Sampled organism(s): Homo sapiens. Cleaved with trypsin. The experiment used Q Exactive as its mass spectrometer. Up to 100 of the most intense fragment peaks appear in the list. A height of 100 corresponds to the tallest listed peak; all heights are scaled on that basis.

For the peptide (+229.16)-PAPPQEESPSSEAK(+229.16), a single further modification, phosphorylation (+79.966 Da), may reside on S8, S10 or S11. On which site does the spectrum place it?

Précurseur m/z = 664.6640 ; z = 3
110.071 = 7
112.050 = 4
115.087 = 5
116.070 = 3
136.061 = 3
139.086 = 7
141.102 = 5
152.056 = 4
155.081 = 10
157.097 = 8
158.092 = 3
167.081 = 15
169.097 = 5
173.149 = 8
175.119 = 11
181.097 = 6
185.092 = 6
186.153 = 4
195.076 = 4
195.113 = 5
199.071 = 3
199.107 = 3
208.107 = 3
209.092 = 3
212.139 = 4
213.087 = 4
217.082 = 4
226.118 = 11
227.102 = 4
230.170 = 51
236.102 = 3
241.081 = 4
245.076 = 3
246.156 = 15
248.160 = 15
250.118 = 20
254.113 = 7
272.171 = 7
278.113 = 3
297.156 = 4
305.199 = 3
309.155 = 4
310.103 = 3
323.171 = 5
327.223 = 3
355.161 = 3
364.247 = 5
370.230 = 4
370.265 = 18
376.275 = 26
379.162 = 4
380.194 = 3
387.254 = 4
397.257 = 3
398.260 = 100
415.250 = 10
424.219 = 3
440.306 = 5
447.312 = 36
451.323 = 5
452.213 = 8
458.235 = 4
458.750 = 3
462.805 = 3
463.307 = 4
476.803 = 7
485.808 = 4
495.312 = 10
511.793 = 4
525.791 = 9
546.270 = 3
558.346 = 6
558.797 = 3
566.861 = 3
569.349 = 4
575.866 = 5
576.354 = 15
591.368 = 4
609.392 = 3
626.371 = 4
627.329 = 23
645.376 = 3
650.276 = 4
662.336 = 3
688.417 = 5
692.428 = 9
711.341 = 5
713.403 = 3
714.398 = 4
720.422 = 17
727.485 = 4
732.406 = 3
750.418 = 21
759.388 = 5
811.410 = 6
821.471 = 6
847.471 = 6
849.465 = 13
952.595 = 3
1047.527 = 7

The location is S8: (+229.16)-PAPPQEES(+79.97)PSSEAK(+229.16). Localization to S8 is in line with y5 at 750.418 and y6 at 847.471; localization to S10 is not. y5 at 750.418 and y6 at 847.471 will fit S8 but will not fit S11.

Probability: 99%
Fragment matches: intact tag = 230.170, int PPQ = 323.171, b1 = 327.223, int PQE = 355.161, a2 = 370.265, y1 = 376.275, b2 = 398.260, y2 = 447.312, int PPQE = 452.213, y7-H3PO4^2 = 458.750, b3 = 495.312, y3-H2O = 558.346, y3 = 576.354, y4-H2O = 645.376, a5 = 692.428, b5 = 720.422, y5-H2O = 732.406, y5 = 750.418, a6 = 821.471, y6 = 847.471, b6 = 849.465, b8-H3PO4 = 1047.527